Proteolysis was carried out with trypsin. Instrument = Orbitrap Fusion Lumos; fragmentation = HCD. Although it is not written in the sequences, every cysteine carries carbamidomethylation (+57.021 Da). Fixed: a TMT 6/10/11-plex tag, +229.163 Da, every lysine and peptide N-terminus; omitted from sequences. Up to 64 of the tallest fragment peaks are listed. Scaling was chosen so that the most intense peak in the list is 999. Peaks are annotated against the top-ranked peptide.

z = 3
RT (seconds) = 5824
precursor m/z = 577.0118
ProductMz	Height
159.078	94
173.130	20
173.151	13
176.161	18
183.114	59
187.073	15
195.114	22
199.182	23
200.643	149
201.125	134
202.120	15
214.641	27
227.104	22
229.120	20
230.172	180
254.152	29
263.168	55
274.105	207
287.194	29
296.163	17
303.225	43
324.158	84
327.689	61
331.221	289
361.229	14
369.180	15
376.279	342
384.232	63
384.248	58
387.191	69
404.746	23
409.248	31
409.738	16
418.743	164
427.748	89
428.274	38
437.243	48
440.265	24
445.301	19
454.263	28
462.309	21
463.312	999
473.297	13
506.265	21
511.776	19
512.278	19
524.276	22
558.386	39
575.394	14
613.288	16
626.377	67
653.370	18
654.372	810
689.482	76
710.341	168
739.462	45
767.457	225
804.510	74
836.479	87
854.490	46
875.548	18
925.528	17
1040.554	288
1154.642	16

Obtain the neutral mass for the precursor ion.
By the relation M = (m/z − 1.00728) × 3, M is 1728.014 Da.

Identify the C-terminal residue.
It is lysine (K).

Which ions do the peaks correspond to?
{"internal SA": 159.078, "internal LS-CO": 173.130, "internal LS-H2O": 183.114, "internal AD": 187.073, "internal PP": 195.114, "internal LS": 201.125, "internal PE": 227.104, "internal DI": 229.120, "cleaved tag": 230.172, "internal SAD": 274.105, "a1": 303.225, "internal PPE": 324.158, "b1": 331.221, "y1": 376.279, "internal LSAD": 387.191, "b2": 428.274, "internal PPEL": 437.243, "y2-H2O": 445.301, "y2": 463.312, "internal PPELS": 524.276, "y3-H2O": 558.386, "internal PELSAD": 613.288, "a4": 626.377, "b4": 654.372, "y4": 689.482, "a5": 739.462, "b5": 767.457, "y5": 804.510, "b6-H2O": 836.479, "b6": 854.490, "y6": 875.548, "b7": 925.528, "b8": 1040.554}

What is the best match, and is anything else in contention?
{"TPPELSADILSK": 0.99}

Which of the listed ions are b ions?
b1, b2, b4, b5, b6, b7 and b8.

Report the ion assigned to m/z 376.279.
The annotation at m/z 376.279 is y1, which stands for the last residue (K), charge 1+.